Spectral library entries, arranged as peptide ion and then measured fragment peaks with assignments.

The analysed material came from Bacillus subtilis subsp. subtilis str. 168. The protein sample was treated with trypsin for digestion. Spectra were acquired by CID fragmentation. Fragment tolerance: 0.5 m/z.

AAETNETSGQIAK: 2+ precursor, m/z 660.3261
pk 218.15 5 = y(2); pk 244.23 5 = a(3); pk 272.16 4 = b(3); pk 301.27 5; pk 302.21 5; pk 331.25 13 = y(3)
pk 333.20 7; pk 370.23 4; pk 373.32 5 = b(4); pk 414.41 6; pk 415.31 4; pk 429.34 4
pk 446.37 6; pk 456.28 4; pk 457.35 5; pk 459.42 7; pk 461.41 5; pk 469.31 4 = b(5)-H2O
pk 470.34 4; pk 486.57 6; pk 487.31 10 = b(5); pk 512.29 5; pk 513.32 7; pk 514.45 7
pk 515.49 7; pk 516.41 16 = y(5); pk 524.58 9; pk 525.36 4; pk 526.37 5; pk 528.42 6
pk 529.46 7; pk 537.05 4; pk 542.34 15; pk 543.52 9; pk 545.41 5; pk 555.71 5
pk 559.36 5; pk 571.30 18; pk 572.22 6; pk 578.43 6; pk 580.38 8 = y(11)-H2O++; pk 581.10 7
pk 585.41 5 = y(6)-H2O; pk 586.47 4; pk 589.35 19 = y(11)++; pk 589.98 5; pk 595.26 4; pk 596.43 28
pk 597.53 7; pk 598.43 10; pk 599.41 17; pk 600.51 5; pk 603.39 38 = y(6); pk 604.47 7 = y(6) 13C
pk 606.68 7; pk 607.56 26; pk 614.59 11; pk 615.59 11; pk 616.37 22 = b(6); pk 617.29 6 = b(6) 13C
pk 624.55 8; pk 625.47 5; pk 627.55 5; pk 629.71 4; pk 631.25 4; pk 633.63 8
pk 641.48 22; pk 642.56 100; pk 643.40 17; pk 651.49 99 = p-H2O++; pk 652.45 4; pk 679.04 4
pk 699.59 4; pk 700.43 9 = b(7)-NH3; pk 704.47 43 = y(7); pk 705.50 17 = y(7) 13C; pk 717.51 7 = b(7); pk 786.47 4 = b(8)-H2O
pk 787.36 6 = b(8)-NH3; pk 804.50 6 = b(8); pk 815.56 5 = y(8)-H2O; pk 833.63 25 = y(8); pk 834.49 8 = y(8) 13C; pk 847.66 4
pk 888.32 6; pk 947.55 27 = y(9); pk 948.62 11 = y(9) 13C; pk 971.54 4 = b(10)-H2O; pk 972.52 6 = b(10)-NH3; pk 989.62 5 = b(10)
pk 1048.60 27 = y(10); pk 1049.67 8 = y(10) 13C; pk 1084.51 5 = b(11)-H2O; pk 1085.62 7 = b(11)-NH3; pk 1102.57 11 = b(11); pk 1103.58 8 = b(11) 13C
pk 1155.63 4 = b(12)-H2O; pk 1173.70 9 = b(12); pk 1174.58 7 = b(12) 13C; pk 1178.77 4
Assignment confidence: very high, 99%

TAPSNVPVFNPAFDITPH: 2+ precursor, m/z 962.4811
pk 354.23 2 = y(3); pk 370.29 2; pk 398.21 6; pk 453.23 3 = b(5)-H2O; pk 454.38 2; pk 535.42 3
pk 552.33 11 = b(6)-H2O; pk 553.29 8; pk 554.43 2; pk 570.36 18 = b(6); pk 571.40 2 = b(6) 13C; pk 582.42 2 = y(5)
pk 594.53 2; pk 671.52 2; pk 678.09 2 = y(12)++; pk 702.53 2; pk 703.55 2; pk 718.53 2
pk 720.53 2; pk 728.35 2; pk 729.41 2; pk 756.55 3; pk 766.61 2 = b(8); pk 789.63 2
pk 795.81 3; pk 798.53 2; pk 813.65 2; pk 815.63 5; pk 816.55 2; pk 831.43 5
pk 839.69 2; pk 840.92 3; pk 848.48 2; pk 849.43 2; pk 855.58 5; pk 856.36 5
pk 857.50 2; pk 867.76 5; pk 868.78 2; pk 873.60 3; pk 874.97 2; pk 876.76 100 = y(16)++
pk 877.70 3; pk 881.24 3; pk 889.72 2; pk 894.70 2; pk 895.81 5; pk 897.46 13 = y(8)
pk 898.54 5 = y(8) 13C; pk 909.87 2; pk 910.98 2; pk 912.09 2 = y(17)++; pk 913.77 3; pk 919.40 2
pk 926.50 6; pk 927.63 2; pk 930.82 2; pk 931.75 2; pk 932.78 3; pk 933.73 2
pk 934.66 2; pk 940.53 2; pk 941.31 3; pk 944.63 9; pk 945.58 6; pk 949.08 2
pk 992.77 2; pk 1009.58 2 = b(10)-H2O; pk 1010.69 4; pk 1011.63 6 = y(9); pk 1012.68 4 = y(9) 13C; pk 1027.72 3 = b(10)
pk 1062.94 6; pk 1076.89 2; pk 1102.39 3; pk 1117.79 2; pk 1158.82 7; pk 1159.72 3
pk 1175.72 2; pk 1199.96 2; pk 1201.13 2; pk 1242.25 2; pk 1245.48 2; pk 1248.00 2
pk 1256.61 5; pk 1258.65 2; pk 1306.41 4; pk 1321.90 2; pk 1341.15 2; pk 1343.72 2
pk 1354.80 74 = y(12); pk 1355.83 43 = y(12) 13C; pk 1370.38 4; pk 1453.84 5 = y(13); pk 1499.91 2; pk 1570.99 2 = b(15)
pk 1572.05 2 = b(15) 13C; pk 1655.07 2; pk 1672.05 3 = b(16); pk 1673.03 2 = b(16) 13C
Assignment confidence: very high, 99%

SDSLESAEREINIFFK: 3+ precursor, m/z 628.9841
pk 203.10 5 = b(2); pk 272.17 5; pk 290.19 3 = b(3); pk 328.22 29; pk 357.14 11; pk 366.31 3
pk 384.32 4; pk 385.22 9 = b(4)-H2O; pk 403.34 4; pk 430.68 4; pk 446.46 3; pk 463.18 6
pk 464.32 3; pk 469.39 3; pk 479.33 3; pk 480.32 3; pk 488.37 5; pk 496.43 3
pk 497.39 10; pk 498.27 8; pk 514.31 4; pk 515.43 5; pk 531.36 3; pk 532.36 4 = b(5)
pk 533.74 6; pk 549.89 4; pk 552.73 3; pk 553.64 3; pk 554.37 4 = y(4); pk 555.85 34 = y(14)-H2O+++
pk 556.61 6; pk 561.81 7; pk 562.55 3; pk 565.36 3; pk 573.25 3; pk 574.38 6
pk 581.97 7; pk 583.62 3; pk 584.59 3; pk 586.35 4; pk 587.03 3; pk 590.23 3
pk 591.38 3; pk 593.62 4; pk 595.44 5; pk 597.49 3; pk 598.37 6; pk 599.23 4
pk 600.39 10 = b(11)-H2O++ or y(15)+++; pk 601.35 3; pk 603.34 4; pk 608.69 4; pk 609.55 6; pk 610.45 5
pk 611.49 14; pk 612.42 3; pk 617.31 16; pk 619.67 6; pk 620.61 4; pk 666.26 3
pk 668.40 12 = y(5); pk 669.42 4 = y(5) 13C; pk 677.67 46 = y(11)++; pk 678.49 6; pk 714.07 5; pk 721.45 5
pk 722.61 5; pk 733.65 4; pk 737.74 6; pk 742.17 100 = y(12)++; pk 742.94 12; pk 743.55 3
pk 748.55 4; pk 751.53 3; pk 758.42 3; pk 761.95 3; pk 762.82 4; pk 768.28 3
pk 778.50 13; pk 779.49 11; pk 781.64 4; pk 790.32 3; pk 798.69 35 = y(13)++; pk 799.63 4
pk 802.04 8; pk 819.09 4; pk 828.81 4; pk 829.46 3; pk 833.21 19 = y(14)-H2O++; pk 834.29 4
pk 835.76 3; pk 842.26 100 = y(14)++; pk 843.06 16; pk 859.10 4; pk 869.84 4; pk 899.74 3
pk 910.68 3; pk 992.65 9; pk 993.60 8; pk 1105.72 3
Assignment confidence: very high, 99%